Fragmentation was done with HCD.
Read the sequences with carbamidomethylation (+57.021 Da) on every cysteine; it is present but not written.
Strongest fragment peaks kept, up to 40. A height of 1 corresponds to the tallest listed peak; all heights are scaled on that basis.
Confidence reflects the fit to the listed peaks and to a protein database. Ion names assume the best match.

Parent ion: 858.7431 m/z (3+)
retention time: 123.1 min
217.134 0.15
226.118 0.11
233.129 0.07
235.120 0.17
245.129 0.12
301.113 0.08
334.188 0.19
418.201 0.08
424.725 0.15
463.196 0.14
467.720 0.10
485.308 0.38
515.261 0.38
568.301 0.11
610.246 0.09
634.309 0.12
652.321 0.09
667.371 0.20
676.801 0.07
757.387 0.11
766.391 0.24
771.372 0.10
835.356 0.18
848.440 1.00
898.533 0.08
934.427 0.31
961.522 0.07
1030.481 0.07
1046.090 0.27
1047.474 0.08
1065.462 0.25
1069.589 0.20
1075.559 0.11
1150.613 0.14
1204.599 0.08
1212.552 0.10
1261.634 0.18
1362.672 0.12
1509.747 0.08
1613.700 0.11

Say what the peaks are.
418.201 is y3 +HVY, 515.261 is y4 +P, 652.321 is y5 +H, 848.440 is y7 +PV, 424.725 is y7++, 961.522 is y8 +I, 1075.559 is y9 +N, 1204.599 is y10 +E, 1261.634 is y11 +G, 1362.672 is y12 +T, 1509.747 is y13 +F, 610.246 is b5, 835.356 is b7 +PQ, 934.427 is b8 +V, 1065.462 is b9 +M, 1212.552 is b10 +F, 1613.700 is b14, 1030.481 is b18++, 1047.474 is b9-H2O, 233.129 is a2, 217.134 is int(PF-CO), 226.118 is int(PQ), 235.120 is int(HP), 245.129 is int(PF), 301.113 is int(GEN), 334.188 is int(PVH), 568.301 is int(PVHPH), 667.371 is int(PVHPHV)

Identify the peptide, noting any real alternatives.
YPFDSPQVMFTGENIPVHPHVY
Certainty: 98%
Also possible: none

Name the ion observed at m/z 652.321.
The ion y5 accounts for m/z 652.321: the last 5 residues (HPHVY), charge 1+.